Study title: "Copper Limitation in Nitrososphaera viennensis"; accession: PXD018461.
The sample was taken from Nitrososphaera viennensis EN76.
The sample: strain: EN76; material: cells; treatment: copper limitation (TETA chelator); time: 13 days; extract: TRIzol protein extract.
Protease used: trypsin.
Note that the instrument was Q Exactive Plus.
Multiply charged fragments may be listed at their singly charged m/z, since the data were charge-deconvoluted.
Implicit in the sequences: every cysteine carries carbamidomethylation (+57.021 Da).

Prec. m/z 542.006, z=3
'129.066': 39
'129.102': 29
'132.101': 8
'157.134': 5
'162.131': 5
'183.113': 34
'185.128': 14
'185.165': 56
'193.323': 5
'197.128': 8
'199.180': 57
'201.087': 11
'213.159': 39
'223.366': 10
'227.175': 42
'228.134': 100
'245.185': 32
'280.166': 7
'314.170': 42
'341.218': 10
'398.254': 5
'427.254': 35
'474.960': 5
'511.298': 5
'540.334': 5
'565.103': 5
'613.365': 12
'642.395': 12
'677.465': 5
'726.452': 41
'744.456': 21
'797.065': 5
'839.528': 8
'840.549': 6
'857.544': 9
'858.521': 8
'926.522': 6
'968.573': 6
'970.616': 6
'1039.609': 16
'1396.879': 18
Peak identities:
129.066 → b2
132.101 → y1
227.175 → y2-H2O
228.134 → b3
245.185 → y2
314.170 → LAE internal
341.218 → b4
427.254 → LLAE internal
642.395 → y11^2+
726.452 → y6-H2O
744.456 → y6
839.528 → y7-H2O
857.544 → y7
970.616 → y8
1396.879 → y12
Plausible peptides:
- GAVLLAELLKDKQIL [99%]
PTMs: none | Explained intensity: 53% | Backbone bonds with an ion: 8 of 14 | Protein match: aspartate-semialdehyde dehydrogenase (asd, A0A060HJF8) | Location: 344-358 | Species: Nitrososphaera viennensis | Measured neutral mass: 1622.996 Da